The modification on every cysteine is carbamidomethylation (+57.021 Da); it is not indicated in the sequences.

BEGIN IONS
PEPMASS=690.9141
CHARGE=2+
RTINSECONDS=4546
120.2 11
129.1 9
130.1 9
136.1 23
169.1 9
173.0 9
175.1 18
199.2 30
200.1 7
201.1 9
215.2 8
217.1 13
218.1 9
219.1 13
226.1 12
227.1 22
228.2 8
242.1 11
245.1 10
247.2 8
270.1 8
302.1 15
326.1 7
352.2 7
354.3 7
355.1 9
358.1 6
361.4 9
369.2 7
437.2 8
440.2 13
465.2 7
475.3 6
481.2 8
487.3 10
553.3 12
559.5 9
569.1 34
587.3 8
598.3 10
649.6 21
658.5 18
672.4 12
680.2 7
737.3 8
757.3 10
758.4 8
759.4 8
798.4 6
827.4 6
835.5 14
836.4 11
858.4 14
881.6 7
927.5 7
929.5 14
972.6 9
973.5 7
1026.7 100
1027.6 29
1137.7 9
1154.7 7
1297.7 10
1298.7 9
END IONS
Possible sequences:
1. LLQPATVALIADR [high]
Modifications: none | Chemical formula: C62H109N17O18 | Calculated monoisotopic mass: 1379.8136 Da | Mass error: -0.0 ppm | Bonds covered: 9 of 12 | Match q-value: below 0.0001 | Protein: tRNA (guanine-N(7)-)-methyltransferase (trmB, I7G1F8) | Location: 178-190 | Species: Mycolicibacterium smegmatis | Order not fixed by the main ion series: A11-D12
Peak annotations:
175.1	y1+
199.2	a2+
227.1	b2+
355.1	b3+
361.4	y3+
465.2	y9++
569.1	y11-H2O++
587.3	y5+
658.5	y6+
757.3	y7+
858.4	y8+
929.5	y9+
1026.7	y10+
1027.6	y10+ iso1
1137.7	y11-NH3+
1154.7	y11+

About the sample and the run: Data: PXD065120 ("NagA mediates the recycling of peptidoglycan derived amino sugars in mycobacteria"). The biological source of the sample is Mycolicibacterium smegmatis. Recorded for this sample: material: whole cells; medium: Middlebrook 7H9; time: mid-exponential phase (OD600 0.8); genotype: nagA deletion mutant. The digest was prepared with trypsin. Instrument = Orbitrap Fusion. MS2 resolution: low (0.5 m/z tolerance).